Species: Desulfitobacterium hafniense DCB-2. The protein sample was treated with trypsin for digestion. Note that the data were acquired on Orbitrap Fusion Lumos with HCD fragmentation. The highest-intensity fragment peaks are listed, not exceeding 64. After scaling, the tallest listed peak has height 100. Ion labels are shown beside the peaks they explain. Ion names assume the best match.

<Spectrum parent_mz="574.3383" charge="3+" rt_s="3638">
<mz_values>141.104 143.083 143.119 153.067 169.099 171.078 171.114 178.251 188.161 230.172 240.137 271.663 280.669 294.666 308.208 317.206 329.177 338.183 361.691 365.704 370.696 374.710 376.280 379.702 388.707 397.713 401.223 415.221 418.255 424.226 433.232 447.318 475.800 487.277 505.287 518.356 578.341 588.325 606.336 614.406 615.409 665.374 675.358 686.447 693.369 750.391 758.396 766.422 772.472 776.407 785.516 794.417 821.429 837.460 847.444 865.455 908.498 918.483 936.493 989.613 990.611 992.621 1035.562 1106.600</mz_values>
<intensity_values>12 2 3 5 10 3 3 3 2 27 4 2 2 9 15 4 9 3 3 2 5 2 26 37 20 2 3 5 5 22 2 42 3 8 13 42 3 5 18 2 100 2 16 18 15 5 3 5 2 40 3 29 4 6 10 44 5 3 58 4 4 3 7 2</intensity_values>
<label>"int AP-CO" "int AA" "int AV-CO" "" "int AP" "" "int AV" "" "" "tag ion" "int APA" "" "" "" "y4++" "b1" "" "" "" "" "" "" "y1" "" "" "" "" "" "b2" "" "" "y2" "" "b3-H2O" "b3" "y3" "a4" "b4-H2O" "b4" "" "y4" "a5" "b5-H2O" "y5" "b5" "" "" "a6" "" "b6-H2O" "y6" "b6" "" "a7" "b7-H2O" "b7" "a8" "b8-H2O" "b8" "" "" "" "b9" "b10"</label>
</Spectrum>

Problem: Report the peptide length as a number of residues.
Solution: The peptide has 14 residues.

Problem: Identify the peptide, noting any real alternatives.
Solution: [TMT6plex]-STSTSTAAVAPAAK[TMT6plex]
P(correct): 0.99